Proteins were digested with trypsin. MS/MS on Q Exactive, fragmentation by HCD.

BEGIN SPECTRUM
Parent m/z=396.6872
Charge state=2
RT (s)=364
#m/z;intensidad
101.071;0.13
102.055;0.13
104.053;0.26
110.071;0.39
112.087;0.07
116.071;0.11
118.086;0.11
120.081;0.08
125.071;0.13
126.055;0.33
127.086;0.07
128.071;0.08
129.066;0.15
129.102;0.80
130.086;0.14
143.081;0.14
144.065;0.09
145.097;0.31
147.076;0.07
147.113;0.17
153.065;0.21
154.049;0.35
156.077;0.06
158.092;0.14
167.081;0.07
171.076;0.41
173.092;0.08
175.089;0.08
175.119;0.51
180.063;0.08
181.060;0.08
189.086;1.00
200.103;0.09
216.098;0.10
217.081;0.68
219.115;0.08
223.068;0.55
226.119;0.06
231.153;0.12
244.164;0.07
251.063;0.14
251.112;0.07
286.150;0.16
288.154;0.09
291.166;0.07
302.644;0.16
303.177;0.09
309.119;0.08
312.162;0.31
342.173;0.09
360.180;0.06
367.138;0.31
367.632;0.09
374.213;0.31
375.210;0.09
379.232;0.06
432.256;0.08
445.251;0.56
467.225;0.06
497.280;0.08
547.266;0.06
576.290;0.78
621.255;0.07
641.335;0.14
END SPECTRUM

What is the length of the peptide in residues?
It has 7 residues.

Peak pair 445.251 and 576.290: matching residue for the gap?
That is a gap of 131.039, so it matches methionine (M) (residue mass 131.040).

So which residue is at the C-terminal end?
R = arginine.

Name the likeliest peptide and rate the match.
SEMAAQR
Conf.: 95%
Alternatives: none

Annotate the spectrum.
101.071 [Imm-Q]; 102.055 [Imm-E]; 104.053 [Imm-M]; 112.087 [Imm-R-NH3]; 158.092 [y1-NH3]; 175.119 [y1]; 189.086 [a2]; 217.081 [b2]; 286.150 [y2-NH3]; 303.177 [y2]; 374.213 [y3]; 445.251 [y4]; 576.290 [y5]

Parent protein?
Translation initiation factor eIF3 core subunit A (DASC09_051880, A0AAV5QSH3, Saccharomycopsis crataegensis), residues 837 to 843.